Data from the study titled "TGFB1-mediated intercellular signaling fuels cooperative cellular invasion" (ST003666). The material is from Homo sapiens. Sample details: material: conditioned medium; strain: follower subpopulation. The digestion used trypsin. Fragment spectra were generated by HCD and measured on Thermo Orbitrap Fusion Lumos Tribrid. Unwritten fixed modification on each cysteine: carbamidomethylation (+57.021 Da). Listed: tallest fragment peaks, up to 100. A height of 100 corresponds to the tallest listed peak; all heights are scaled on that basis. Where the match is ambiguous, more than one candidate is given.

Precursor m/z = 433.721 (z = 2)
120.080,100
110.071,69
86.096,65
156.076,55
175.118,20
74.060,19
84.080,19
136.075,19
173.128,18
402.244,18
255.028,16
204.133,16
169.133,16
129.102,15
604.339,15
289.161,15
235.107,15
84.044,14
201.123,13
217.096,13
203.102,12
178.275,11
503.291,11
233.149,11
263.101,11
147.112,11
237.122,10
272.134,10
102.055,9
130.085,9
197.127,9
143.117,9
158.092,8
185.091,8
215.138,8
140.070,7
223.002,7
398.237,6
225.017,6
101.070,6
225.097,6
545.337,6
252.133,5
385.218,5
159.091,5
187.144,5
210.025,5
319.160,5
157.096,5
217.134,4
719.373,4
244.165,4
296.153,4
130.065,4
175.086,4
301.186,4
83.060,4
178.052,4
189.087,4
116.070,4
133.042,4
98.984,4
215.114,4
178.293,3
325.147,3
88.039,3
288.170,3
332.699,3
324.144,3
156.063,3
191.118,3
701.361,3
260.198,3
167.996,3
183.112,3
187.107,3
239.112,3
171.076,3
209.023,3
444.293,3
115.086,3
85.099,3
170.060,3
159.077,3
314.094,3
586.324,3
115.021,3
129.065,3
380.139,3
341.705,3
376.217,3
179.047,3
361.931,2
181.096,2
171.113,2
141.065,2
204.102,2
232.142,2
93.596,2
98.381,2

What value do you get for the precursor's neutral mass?
That works out to 865.427 Da: (m/z − 1.00728) × 2.

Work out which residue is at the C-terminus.
Arginine, symbol R.

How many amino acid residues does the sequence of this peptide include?
The peptide is 8 residues long.

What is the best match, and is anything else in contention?
FDTTLGGR (confidence 99%)

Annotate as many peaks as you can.
| m/z | ion |
|---|---|
| 74.060 | imm. T |
| 86.096 | imm. L/I |
| 88.039 | imm. D |
| 120.080 | imm. F |
| 158.092 | y1-17 |
| 175.118 | y1 |
| 215.114 | y2-17 |
| 232.142 | y2 |
| 235.107 | a2 |
| 263.101 | b2 |
| 272.134 | y3-17 |
| 289.161 | y3 |
| 385.218 | y4-17 |
| 402.244 | y4 |
| 503.291 | y5 |
| 586.324 | y6-18 |
| 604.339 | y6 |
| 701.361 | y7-18 |

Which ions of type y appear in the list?
y1, y2, y3, y4, y5 and y6.

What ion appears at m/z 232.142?
That's y2 at m/z 232.142, in other words the last 2 residues (GR), charge 1+.

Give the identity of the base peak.
m/z 120.080 is assigned as imm. F, that is, the immonium ion of phenylalanine.